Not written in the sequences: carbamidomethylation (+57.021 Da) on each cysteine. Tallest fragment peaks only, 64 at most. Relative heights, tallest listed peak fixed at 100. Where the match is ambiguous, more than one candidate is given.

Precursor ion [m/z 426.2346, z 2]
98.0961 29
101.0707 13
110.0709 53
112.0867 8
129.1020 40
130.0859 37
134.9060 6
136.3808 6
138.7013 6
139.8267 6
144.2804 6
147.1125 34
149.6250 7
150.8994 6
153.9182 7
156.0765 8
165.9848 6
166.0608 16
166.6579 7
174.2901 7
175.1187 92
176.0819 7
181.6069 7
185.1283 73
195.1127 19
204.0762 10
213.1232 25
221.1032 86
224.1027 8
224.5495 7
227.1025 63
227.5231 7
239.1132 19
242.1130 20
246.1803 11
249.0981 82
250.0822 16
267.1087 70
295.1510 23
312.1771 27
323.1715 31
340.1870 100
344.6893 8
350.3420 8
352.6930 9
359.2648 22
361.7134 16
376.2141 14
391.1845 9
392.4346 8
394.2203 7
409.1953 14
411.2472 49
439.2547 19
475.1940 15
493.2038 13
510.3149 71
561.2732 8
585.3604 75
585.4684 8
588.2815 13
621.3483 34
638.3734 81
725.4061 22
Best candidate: EHPELVK
Assignment confidence: highly likely
Other contenders: none in contention
Chemical formula: C38H62N10O12
Monoisotopic mass: 850.4549 Da
Error: -0.3 ppm
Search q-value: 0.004
Stretches of unproven order: P3-E4
Matched peaks: int(PEL) at 340.1870 | b2-H2O at 249.0981 | y5 at 585.3604 | b2 at 267.1087 | Imm-H at 110.0709 | y1-H2O at 129.1020 | y1-NH3 at 130.0859 | y1 at 147.1125 | y3 at 359.2648 | a2 at 239.1132 | int(PELV) at 439.2547 | y6++ at 361.7134 | b4-H2O at 475.1940 | b4 at 493.2038 | b5-H2O at 588.2815 | y2 at 246.1803

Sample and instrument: The specimen is from Flavobacterium johnsoniae UW101. Sample conditions: strain: UW101; extract: SDS-PAGE gel bands, trypsin digest. Digested with trypsin. Instrument of acquisition: Orbitrap Fusion Lumos.